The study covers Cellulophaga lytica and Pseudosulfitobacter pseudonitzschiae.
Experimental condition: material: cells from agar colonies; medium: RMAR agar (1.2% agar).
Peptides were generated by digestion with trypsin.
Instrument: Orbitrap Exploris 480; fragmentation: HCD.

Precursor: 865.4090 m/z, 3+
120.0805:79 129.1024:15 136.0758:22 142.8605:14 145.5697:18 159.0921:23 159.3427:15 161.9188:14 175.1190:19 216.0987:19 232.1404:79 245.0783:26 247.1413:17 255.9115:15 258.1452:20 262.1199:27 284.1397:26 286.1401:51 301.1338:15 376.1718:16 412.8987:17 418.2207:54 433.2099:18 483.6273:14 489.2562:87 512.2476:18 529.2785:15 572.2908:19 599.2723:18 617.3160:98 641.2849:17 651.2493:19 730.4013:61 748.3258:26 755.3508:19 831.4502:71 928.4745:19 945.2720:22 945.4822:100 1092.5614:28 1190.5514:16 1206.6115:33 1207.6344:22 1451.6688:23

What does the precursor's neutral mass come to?
Computed: 2593.205 Da. Method: (m/z − 1.00728) × 3.

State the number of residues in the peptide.
The peptide has 22 residues.

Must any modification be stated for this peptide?
No reportable modification.

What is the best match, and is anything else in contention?
DGIFNNSPWIDENFNTLQAWGR, very strong

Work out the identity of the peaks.
175.12	y1
232.14	y2
418.22	y3
489.26	y4
617.32	y5
730.40	y6
831.45	y7
945.48	y8
1092.56	y9
1206.61	y10
286.14	b3
433.21	b4
748.33	b7
928.47	y8-NH3
258.15	a3
216.10	int NT
245.08	int DE
262.12	int FN
284.14	int PW
512.25	int PWID
120.08	imm F
159.09	imm W

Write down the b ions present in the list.
b3, b4 and b7.

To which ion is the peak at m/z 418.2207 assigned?
That's y3 at m/z 418.2207, in other words the last 3 residues (WGR), charge 1+.